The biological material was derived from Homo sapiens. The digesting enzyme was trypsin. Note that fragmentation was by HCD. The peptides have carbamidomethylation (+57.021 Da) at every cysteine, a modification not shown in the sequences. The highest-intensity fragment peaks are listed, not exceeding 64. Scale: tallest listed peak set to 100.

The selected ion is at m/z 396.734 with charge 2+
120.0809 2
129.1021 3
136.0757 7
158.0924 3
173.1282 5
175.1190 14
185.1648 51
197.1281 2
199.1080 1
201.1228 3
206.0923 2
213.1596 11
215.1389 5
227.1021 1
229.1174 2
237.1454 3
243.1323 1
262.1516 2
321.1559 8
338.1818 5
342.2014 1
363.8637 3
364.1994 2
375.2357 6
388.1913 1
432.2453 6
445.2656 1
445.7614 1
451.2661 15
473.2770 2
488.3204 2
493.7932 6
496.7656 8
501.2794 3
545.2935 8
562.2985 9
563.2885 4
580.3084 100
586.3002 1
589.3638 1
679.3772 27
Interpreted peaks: 175.1190 [y_1], 338.1818 [y_2], 451.2661 [y_3], 580.3084 [y_4], 679.3772 [y_5], 213.1596 [b_2], 342.2014 [b_3], 158.0924 [y_1-17], 321.1559 [y_2-17], 562.2985 [y_4-18], 185.1648 [a_2], 201.1228 [internal VE-28], 215.1389 [internal EL-28], 229.1174 [internal VE], 243.1323 [internal EL], 136.0757 [immonium Y]
Peptide: LVELYR (likely); LVEIYR (long shot)
The sequence fits with Ile and with Leu.
Precursor neutral mass: 791.453 Da